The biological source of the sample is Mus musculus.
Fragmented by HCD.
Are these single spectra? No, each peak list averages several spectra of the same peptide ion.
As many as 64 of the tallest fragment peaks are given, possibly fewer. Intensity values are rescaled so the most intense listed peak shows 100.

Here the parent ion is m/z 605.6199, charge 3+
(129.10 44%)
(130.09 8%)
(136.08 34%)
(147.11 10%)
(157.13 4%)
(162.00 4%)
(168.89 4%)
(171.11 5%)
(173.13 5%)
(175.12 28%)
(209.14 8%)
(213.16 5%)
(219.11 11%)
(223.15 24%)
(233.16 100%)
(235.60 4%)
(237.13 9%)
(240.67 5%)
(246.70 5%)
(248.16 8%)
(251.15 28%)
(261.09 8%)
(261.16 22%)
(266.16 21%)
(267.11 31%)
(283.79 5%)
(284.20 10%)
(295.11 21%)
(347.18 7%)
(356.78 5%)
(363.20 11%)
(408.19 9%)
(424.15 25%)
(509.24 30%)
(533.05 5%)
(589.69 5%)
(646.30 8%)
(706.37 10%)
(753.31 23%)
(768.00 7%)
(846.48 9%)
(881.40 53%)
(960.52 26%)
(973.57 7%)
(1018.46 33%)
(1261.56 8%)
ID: FLYMEIHKEDTC[Carbamidomethyl]TK
Match confidence: 99%
Other possibilities: none
Calculated mass: 1813.8379 Da
Share of listed intensity explained: 71%
Protein match: Complement component C6 (C6, E9Q6D8)
Organism: Mus musculus
What each peak is:
m/z 233.16: a(2)
m/z 881.40: y(7)
m/z 129.10: y(1)-H2O
m/z 136.08: imm. Y
m/z 1018.46: y(8)
m/z 267.11: int YM-CO
m/z 509.24: y(4)
m/z 251.15: int IH
m/z 424.15: int YME
m/z 223.15: int IH-CO
m/z 753.31: y(6)
m/z 261.16: b(2)
m/z 295.11: int YM
m/z 266.16: int HK
m/z 147.11: y(1)
m/z 408.19: y(3)
m/z 130.09: y(1)-NH3
m/z 261.09: int ME
m/z 248.16: y(2)